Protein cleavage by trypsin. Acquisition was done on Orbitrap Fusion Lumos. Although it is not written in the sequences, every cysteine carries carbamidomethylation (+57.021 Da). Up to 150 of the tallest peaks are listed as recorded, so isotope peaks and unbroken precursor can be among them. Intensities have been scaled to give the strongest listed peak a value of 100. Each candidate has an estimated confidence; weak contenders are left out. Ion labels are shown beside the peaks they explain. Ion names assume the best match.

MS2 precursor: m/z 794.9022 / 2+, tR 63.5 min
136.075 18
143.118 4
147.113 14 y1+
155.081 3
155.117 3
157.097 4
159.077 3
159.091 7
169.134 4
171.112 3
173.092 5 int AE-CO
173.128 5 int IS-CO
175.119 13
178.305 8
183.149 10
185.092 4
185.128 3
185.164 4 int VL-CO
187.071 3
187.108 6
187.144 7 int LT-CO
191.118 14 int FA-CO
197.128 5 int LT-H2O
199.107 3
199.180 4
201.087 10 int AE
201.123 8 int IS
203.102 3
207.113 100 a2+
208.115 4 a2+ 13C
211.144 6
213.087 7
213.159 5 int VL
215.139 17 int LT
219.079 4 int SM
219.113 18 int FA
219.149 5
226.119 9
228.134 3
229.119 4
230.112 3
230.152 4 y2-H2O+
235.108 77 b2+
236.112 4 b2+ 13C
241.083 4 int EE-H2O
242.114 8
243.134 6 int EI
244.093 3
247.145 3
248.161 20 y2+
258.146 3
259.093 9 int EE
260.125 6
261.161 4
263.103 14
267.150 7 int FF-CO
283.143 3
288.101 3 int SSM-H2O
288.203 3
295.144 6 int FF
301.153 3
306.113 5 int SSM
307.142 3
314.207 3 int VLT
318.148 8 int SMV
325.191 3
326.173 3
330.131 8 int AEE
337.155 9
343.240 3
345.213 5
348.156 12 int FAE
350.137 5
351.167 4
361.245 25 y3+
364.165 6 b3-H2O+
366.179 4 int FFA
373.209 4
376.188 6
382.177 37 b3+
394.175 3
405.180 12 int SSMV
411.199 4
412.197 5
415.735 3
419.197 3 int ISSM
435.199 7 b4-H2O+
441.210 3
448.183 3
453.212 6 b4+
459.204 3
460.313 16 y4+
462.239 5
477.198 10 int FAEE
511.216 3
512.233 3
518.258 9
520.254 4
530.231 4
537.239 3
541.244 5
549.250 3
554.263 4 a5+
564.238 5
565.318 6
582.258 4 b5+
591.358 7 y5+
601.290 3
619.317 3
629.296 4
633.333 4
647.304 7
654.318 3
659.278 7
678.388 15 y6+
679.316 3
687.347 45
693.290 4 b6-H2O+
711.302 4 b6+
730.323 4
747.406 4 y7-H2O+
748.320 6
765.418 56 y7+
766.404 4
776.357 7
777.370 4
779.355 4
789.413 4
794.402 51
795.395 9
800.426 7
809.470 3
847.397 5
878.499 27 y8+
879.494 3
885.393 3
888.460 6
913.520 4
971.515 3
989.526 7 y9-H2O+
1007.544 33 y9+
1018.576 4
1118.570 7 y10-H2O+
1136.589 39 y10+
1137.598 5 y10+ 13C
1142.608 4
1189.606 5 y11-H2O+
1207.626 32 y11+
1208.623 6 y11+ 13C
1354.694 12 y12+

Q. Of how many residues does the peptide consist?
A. The peptide is 14 residues long.

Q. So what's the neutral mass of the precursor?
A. Using (m/z − 1.00728) × 2, the mass is 1587.790 Da.

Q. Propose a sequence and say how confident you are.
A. SFFAEEISSMVLTK
Estimated confidence: secure

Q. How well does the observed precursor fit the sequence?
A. Calculated m/z 794.9000 implies an error of +2.8 ppm.

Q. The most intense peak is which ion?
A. The identity of the m/z 207.113 peak is a2+: the first 2 residues (SF), charge 1+, minus CO.

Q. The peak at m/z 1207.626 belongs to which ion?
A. The peak at m/z 1207.626 is y11+: the last 11 residues (AEEISSMVLTK), charge 1+.